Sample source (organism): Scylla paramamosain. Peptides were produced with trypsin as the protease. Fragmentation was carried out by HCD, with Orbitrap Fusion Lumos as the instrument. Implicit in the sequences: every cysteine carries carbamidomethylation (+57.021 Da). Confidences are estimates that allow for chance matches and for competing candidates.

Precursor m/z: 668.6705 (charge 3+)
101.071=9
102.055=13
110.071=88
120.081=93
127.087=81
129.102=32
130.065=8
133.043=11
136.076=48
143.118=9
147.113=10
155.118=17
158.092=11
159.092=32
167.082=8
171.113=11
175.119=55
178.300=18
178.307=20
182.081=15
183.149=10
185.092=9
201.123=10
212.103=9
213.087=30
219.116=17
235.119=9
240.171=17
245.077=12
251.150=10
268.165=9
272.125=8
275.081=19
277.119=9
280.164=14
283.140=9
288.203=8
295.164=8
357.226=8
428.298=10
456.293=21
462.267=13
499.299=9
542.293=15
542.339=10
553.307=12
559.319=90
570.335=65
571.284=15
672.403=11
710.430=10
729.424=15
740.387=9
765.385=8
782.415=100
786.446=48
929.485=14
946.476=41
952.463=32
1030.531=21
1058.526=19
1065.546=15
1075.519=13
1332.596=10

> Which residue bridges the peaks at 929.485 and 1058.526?
It works out to 129.041, which fits glutamate (E) (residue mass 129.043).

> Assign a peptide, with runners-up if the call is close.
RSIVNPDFECGGLPSSLR
Probability: 0.99
Lower-ranked matches: none found

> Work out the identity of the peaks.
m/z 102.055: immonium E
m/z 120.081: immonium F
m/z 133.043: immonium C(cam)
m/z 143.118: int GL-CO
m/z 158.092: y(1)-NH3
m/z 167.082: int PS-H2O
m/z 171.113: int GL
m/z 175.119: y(1)
m/z 185.092: int PS
m/z 201.123: int SI
m/z 212.103: int NP
m/z 213.087: int PD
m/z 268.165: int GLP
m/z 272.125: int PSS
m/z 275.081: int CGG
m/z 277.119: int FE
m/z 280.164: y(5)(2+)
m/z 288.203: y(2)
m/z 357.226: b(3)
m/z 428.298: a(4)
m/z 456.293: b(4)
m/z 462.267: y(4)
m/z 542.293: y(5)-NH3
m/z 542.339: a(5)
m/z 553.307: b(5)-NH3
m/z 559.319: y(5)
m/z 570.335: b(5)
m/z 672.403: y(6)
m/z 729.424: y(7)
m/z 765.385: b(7)-NH3
m/z 782.415: b(7)
m/z 786.446: y(8)
m/z 929.485: b(8)
m/z 946.476: y(9)
m/z 1030.531: a(9)
m/z 1058.526: b(9)
m/z 1075.519: y(10)
m/z 1332.596: b(12)

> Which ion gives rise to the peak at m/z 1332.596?
Peak at m/z 1332.596, assigned b(12): the first 12 residues (RSIVNPDFECGG), charge 1+.

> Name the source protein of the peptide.
ShKT domain-containing protein (O3P69_007357, A0AAW0V403), residues 249 to 266.

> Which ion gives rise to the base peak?
m/z 782.415 represents b(7), namely the first 7 residues (RSIVNPD), charge 1+.